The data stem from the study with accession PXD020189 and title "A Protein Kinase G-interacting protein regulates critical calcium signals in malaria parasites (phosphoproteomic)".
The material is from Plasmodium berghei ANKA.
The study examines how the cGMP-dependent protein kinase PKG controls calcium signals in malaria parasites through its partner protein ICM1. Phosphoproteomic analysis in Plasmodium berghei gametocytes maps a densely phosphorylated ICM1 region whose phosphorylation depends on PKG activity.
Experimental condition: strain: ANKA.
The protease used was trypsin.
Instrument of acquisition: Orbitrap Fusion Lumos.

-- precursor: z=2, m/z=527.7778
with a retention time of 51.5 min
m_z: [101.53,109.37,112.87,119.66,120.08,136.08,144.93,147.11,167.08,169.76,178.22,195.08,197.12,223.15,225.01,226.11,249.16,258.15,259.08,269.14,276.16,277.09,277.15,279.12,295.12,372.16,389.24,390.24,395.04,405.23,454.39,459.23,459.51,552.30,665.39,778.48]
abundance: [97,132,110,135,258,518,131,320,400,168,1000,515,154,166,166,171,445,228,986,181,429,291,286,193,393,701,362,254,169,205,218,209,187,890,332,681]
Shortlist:
* EM(ox)LLYIEK (0.99)
Mods: oxidation on M2 | Elemental formula: C48H79N9O15S | Precursor error: -0.6 ppm | From protein: Dynein beta chain, putative (PBANKA_1329200, A0A509ANT6) | Protein's organism: Plasmodium berghei
Annotation: imm(Y) 136.08 | y(1) 147.11 | internal LY-CO 249.16 | y(2)-H2O 258.15 | b(2)-H2O 259.08 | y(2) 276.16 | b(2) 277.09 | internal LY 277.15 | b(3)-H2O 372.16 | y(3) 389.24 | internal LLY 390.24 | y(4) 552.30 | y(5) 665.39 | y(6) 778.48